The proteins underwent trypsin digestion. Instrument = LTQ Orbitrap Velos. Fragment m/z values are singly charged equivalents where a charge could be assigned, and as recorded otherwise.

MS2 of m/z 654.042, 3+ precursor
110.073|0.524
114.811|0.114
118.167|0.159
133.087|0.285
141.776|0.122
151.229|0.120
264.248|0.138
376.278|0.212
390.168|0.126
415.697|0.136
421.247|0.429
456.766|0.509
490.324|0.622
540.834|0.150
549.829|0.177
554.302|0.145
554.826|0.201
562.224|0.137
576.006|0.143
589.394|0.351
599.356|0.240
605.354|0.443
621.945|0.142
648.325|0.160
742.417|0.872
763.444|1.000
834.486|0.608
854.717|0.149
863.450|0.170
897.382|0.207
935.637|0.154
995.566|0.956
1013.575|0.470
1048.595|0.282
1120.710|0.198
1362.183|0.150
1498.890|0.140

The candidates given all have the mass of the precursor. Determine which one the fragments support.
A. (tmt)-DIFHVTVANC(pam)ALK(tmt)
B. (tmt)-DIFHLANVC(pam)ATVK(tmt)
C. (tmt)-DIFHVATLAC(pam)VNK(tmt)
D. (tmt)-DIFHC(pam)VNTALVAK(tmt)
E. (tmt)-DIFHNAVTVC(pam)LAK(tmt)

Choose C, (tmt)-DIFHVATLAC(pam)VNK(tmt). Matched b and y ions per candidate: 4 for A, 3 for B, 11 for C, 3 for D and 3 for E.

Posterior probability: 0.99
Ions assigned:
immonium H: 110.073
y1: 376.278
b5^2+: 421.247
b6^2+: 456.766
y2: 490.324
b8-18^2+: 554.826
y3: 589.394
b9^2+: 599.356
b3: 605.354
b4: 742.417
y4: 763.444
y5: 834.486
b7-18: 995.566
b7: 1013.575